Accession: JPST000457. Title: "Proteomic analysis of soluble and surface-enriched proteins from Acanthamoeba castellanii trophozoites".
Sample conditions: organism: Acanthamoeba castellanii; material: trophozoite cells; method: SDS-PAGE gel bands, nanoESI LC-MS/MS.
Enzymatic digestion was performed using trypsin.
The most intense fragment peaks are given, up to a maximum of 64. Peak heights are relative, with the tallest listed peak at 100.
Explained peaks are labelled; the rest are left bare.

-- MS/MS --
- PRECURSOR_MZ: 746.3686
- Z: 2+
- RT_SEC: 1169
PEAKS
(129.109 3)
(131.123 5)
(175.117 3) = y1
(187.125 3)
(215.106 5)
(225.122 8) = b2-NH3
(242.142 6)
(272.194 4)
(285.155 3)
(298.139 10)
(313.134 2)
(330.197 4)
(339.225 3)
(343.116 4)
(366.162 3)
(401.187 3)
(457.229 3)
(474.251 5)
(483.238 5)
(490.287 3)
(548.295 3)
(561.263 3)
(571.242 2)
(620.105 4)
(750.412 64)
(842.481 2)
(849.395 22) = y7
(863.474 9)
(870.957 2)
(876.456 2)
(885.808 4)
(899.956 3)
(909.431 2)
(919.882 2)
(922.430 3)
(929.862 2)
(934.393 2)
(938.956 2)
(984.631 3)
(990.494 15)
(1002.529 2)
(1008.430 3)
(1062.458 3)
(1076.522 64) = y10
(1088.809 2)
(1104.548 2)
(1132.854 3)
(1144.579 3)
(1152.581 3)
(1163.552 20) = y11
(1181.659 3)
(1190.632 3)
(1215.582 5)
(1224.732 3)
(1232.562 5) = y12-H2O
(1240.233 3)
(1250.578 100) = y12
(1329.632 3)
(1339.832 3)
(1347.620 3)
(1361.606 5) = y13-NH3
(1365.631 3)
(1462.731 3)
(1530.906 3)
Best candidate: IQSSGGLSE[+14.0157]SEIDR
How sure: very weak, 15%
Next best: IQSSGGLSESE[+14.0157]IDR (very weak, 15%); IQSSGGLSESEID[+14.0157]R (very weak, 10%)
Too few site-determining ions to place the modification firmly.
Precursor neutral mass: 1490.723 Da